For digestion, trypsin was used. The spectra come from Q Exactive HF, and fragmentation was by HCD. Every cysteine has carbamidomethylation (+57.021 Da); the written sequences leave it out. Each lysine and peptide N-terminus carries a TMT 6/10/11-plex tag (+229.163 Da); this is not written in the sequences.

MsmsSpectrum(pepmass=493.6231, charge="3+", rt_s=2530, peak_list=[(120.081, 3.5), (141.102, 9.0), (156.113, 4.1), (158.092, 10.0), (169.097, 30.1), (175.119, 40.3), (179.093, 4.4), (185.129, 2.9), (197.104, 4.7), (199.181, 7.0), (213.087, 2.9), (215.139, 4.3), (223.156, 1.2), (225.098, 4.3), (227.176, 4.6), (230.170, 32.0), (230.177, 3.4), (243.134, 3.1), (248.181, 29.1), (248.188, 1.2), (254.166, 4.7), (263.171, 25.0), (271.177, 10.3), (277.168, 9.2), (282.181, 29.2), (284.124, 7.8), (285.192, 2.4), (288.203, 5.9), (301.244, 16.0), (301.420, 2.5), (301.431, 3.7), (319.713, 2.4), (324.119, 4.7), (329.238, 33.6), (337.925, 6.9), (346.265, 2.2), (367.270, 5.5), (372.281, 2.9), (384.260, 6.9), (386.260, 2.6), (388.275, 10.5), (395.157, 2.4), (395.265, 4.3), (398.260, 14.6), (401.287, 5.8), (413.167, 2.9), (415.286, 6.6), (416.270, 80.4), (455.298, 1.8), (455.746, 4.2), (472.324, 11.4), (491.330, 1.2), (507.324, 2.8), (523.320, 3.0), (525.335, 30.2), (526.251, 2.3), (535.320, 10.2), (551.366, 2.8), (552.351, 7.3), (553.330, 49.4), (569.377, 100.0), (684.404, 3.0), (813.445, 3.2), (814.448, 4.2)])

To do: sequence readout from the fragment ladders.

The 3+ precursor at m/z 493.6231 corresponds to a neutral mass of 1477.847 Da.

Series: y; read from: C-terminus; start: water plus a proton (19.018):
y1 175.119: +156.101 = R
y2 288.203: +113.084 = L/I
y3 401.287: +113.084 = L/I
y4 472.324: +71.037 = A
y5 569.377: +97.053 = P
y6 684.404: +115.027 = D
y7 813.445: +129.041 = E
Whole peptide (MH+) minus the last y ion: 665.41 = an unresolved gap

Series: b; read from: N-terminus; start: a proton (1.007):
b1 329.238: +328.231 = V with the terminal +229.16
b2 416.270: +87.032 = S
b3 553.330: +137.060 = H

Given the precursor mass, the b ion at 553.330 and the y ion at 813.445 break bonds that are 113.09 apart: L/I

The match is the peptide VSHIEDPALIR. Its calculated mass is 1477.846 Da. The mass differences alone cannot distinguish L from I.

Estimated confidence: 99%
Interpreted peaks: 141.102 internal-PA-CO; 158.092 y1-NH3; 169.097 internal-PA; 175.119 y1; 185.129 internal-AL; 197.104 internal-SH-CO; 199.181 internal-LI-CO; 213.087 internal-DP; 215.139 internal-IE-CO; 225.098 internal-SH; 227.176 internal-LI; 230.170 intact tag; 243.134 internal-IE; 271.177 y2-NH3; 277.168 b3++; 282.181 internal-PAL; 284.124 internal-DPA; 285.192 y5++; 288.203 y2; 301.244 a1; 329.238 b1; 384.260 y3-NH3; 388.275 a2; 395.265 internal-PALI; 398.260 b2-H2O; 401.287 y3; 413.167 internal-EDPA; 416.270 b2; 455.298 y4-NH3; 455.746 b6++; 472.324 y4; 525.335 a3; 535.320 b3-H2O; 552.351 y5-NH3; 553.330 b3; 569.377 y5; 684.404 y6; 813.445 y7